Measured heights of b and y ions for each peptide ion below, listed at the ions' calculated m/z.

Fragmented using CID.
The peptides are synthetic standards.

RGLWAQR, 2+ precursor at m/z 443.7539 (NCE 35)
(175.1190, 56) (y_1);
(214.1299, 3) (b_2);
(257.1502, 2) (b_4^2+);
(280.6506, 2) (y_4^2+);
(292.6688, 4) (b_5^2+);
(303.1775, 5) (y_2);
(327.2139, 14) (b_3);
(337.1927, 6) (y_5^2+);
(356.6981, 3) (b_6^2+);
(365.7034, 2) (y_6^2+);
(374.2146, 13) (y_3);
(513.2932, 49) (b_4);
(560.2939, 24) (y_4);
(584.3303, 65) (b_5);
(673.3780, 47) (y_5);
(712.3889, 100) (b_6);
(730.3995, 80) (y_6)

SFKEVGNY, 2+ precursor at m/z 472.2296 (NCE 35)
(182.0812, 31) (y_1);
(235.1077, 32) (b_2);
(296.1241, 7) (y_2);
(353.1456, 26) (y_3);
(363.2027, 4) (b_3);
(381.6927, 13) (b_7^2+);
(428.7136, 2) (y_7^2+);
(452.2140, 5) (y_4);
(492.2453, 6) (b_4);
(581.2566, 5) (y_5);
(591.3137, 49) (b_5);
(648.3351, 12) (b_6);
(709.3515, 100) (y_6);
(762.3781, 46) (b_7)

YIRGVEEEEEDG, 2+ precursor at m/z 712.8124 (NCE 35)
(277.1547, 2) (b_2);
(320.1089, 4) (y_3);
(433.2558, 10) (b_3);
(449.1514, 4) (y_4);
(488.7404, 5) (b_8^2+);
(490.2773, 2) (b_4);
(553.2617, 18) (b_9^2+);
(574.7388, 3) (y_10^2+);
(578.1940, 7) (y_5);
(589.3456, 36) (b_5);
(617.7830, 46) (b_10^2+);
(631.2808, 4) (y_11^2+);
(675.2964, 100) (b_11^2+);
(718.3882, 11) (b_6);
(836.2792, 7) (y_7);
(847.4308, 23) (b_7);
(976.4734, 30) (b_8);
(992.3691, 6) (y_9);
(1105.5160, 29) (b_9);
(1148.4702, 9) (y_10);
(1234.5586, 13) (b_10)

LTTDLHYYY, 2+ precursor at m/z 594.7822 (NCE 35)
(182.0812, 19) (y_1);
(215.1390, 22) (b_2);
(345.1445, 14) (y_2);
(431.2137, 6) (b_4);
(487.7163, 14) (y_7^2+);
(504.2453, 17) (b_8^2+);
(508.2078, 8) (y_3);
(538.2402, 3) (y_8^2+);
(544.2977, 6) (b_5);
(645.2667, 14) (y_4);
(681.3566, 14) (b_6);
(758.3508, 14) (y_5);
(844.4199, 14) (b_7);
(873.3777, 14) (y_6);
(974.4254, 97) (y_7);
(1007.4833, 100) (b_8);
(1075.4731, 11) (y_8)

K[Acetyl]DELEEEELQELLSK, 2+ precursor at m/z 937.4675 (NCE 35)
(286.1397, 9) (b_2);
(347.2289, 17) (y_3);
(415.1823, 19) (b_3);
(415.7527, 3) (y_7^2+);
(458.2007, 3) (b_7^2+);
(460.3130, 16) (y_4);
(480.2740, 2) (y_8^2+);
(522.7220, 4) (b_8^2+);
(528.2664, 19) (b_4);
(544.7953, 4) (y_9^2+);
(579.2640, 5) (b_9^2+);
(589.3555, 33) (y_5);
(609.3167, 3) (y_10^2+);
(643.2933, 3) (b_10^2+);
(657.3090, 28) (b_5);
(707.8146, 10) (b_11^2+);
(717.4141, 44) (y_6);
(730.3799, 9) (y_12^2+);
(764.3567, 9) (b_12^2+);
(786.3516, 25) (b_6);
(794.9012, 9) (y_13^2+);
(820.8987, 4) (b_13^2+);
(830.4982, 31) (y_7);
(852.4147, 10) (y_14^2+);
(864.4147, 7) (b_14^2+);
(915.3942, 100) (b_7);
(959.5408, 42) (y_8);
(1044.4368, 22) (b_8);
(1088.5834, 47) (y_9);
(1157.5209, 29) (b_9);
(1217.6260, 82) (y_10);
(1285.5795, 21) (b_10);
(1346.6686, 65) (y_11);
(1414.6221, 22) (b_11);
(1459.7527, 26) (y_12);
(1527.7061, 26) (b_12);
(1588.7952, 17) (y_13);
(1640.7902, 24) (b_13);
(1703.8221, 2) (y_14);
(1727.8221, 6) (b_14)

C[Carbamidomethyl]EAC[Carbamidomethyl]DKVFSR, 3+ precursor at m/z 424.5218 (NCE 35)
(205.1133, 2) (y_3^2+);
(254.6475, 6) (y_4^2+);
(262.1510, 14) (y_2);
(290.0805, 10) (b_2);
(318.6950, 7) (y_5^2+);
(361.1176, 4) (b_3);
(376.2085, 4) (y_6^2+);
(382.6387, 6) (b_6^2+);
(409.2194, 40) (y_3);
(456.2238, 14) (y_7^2+);
(491.7424, 100) (y_8^2+);
(508.2878, 13) (y_4);
(521.1483, 2) (b_4);
(556.2637, 18) (y_9^2+);
(636.1752, 5) (b_5);
(764.2702, 4) (b_6)

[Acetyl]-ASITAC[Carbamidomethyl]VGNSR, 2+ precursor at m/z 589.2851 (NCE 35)
(175.1190, 8) (y_1);
(201.0870, 5) (b_2);
(262.1510, 21) (y_2);
(314.1711, 20) (b_3);
(376.1939, 36) (y_3);
(382.1794, 2) (y_7^2+);
(415.2187, 32) (b_4);
(432.7032, 7) (y_8^2+);
(433.2154, 65) (y_4);
(486.2558, 20) (b_5);
(489.2453, 19) (y_9^2+);
(532.2838, 100) (y_5);
(646.2865, 20) (b_6);
(692.3145, 56) (y_6);
(745.3549, 35) (b_7);
(763.3516, 39) (y_7);
(802.3763, 30) (b_8);
(864.3992, 46) (y_8);
(916.4193, 13) (b_9);
(977.4833, 4) (y_9);
(1003.4513, 13) (b_10);
(1064.5153, 1) (y_10)

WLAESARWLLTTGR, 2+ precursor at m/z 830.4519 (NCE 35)
(300.1707, 14) (b_2);
(333.1881, 12) (y_3);
(371.2078, 11) (b_3);
(407.7140, 3) (b_7^2+);
(434.2358, 26) (y_4);
(500.2504, 6) (b_4);
(501.7958, 11) (y_8^2+);
(537.3143, 15) (y_9^2+);
(547.3198, 35) (y_5);
(557.2957, 5) (b_9^2+);
(580.8304, 100) (y_10^2+);
(587.2824, 11) (b_5);
(613.8376, 3) (b_10^2+);
(645.3517, 15) (y_11^2+);
(658.3195, 6) (b_6);
(660.4039, 37) (y_6);
(664.3615, 8) (b_11^2+);
(680.8702, 35) (y_12^2+);
(714.8853, 5) (b_12^2+);
(737.4122, 37) (y_13^2+);
(743.3961, 5) (b_13^2+);
(814.4206, 60) (b_7);
(846.4832, 74) (y_7);
(1000.4999, 20) (b_8);
(1002.5844, 18) (y_8);
(1073.6215, 6) (y_9);
(1113.5840, 38) (b_9);
(1160.6534, 3) (y_10);
(1226.6681, 51) (b_10);
(1327.7157, 20) (b_11);
(1360.7332, 5) (y_12);
(1428.7634, 6) (b_12);
(1485.7849, 28) (b_13)

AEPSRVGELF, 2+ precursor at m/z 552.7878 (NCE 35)
(201.0870, 4) (b_2);
(279.1703, 2) (y_2);
(413.7063, 1) (b_8^2+);
(452.7480, 100) (y_8^2+);
(470.2484, 11) (b_9^2+);
(517.2693, 1) (y_9^2+);
(541.2729, 2) (b_5);
(640.3413, 1) (b_6);
(826.4053, 3) (b_8);
(904.4887, 14) (y_8);
(939.4894, 2) (b_9)

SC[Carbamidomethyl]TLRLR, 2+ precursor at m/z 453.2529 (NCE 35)
(175.1190, 30) (y_1);
(248.0699, 20) (b_2);
(279.1977, 2) (y_4^2+);
(288.2030, 17) (y_2);
(309.6550, 2) (b_5^2+);
(329.7216, 17) (y_5^2+);
(349.1176, 7) (b_3);
(409.7369, 17) (y_6^2+);
(444.3041, 100) (y_3);
(462.2017, 2) (b_4);
(557.3882, 9) (y_4);
(618.3028, 41) (b_5);
(658.4359, 19) (y_5);
(731.3868, 46) (b_6)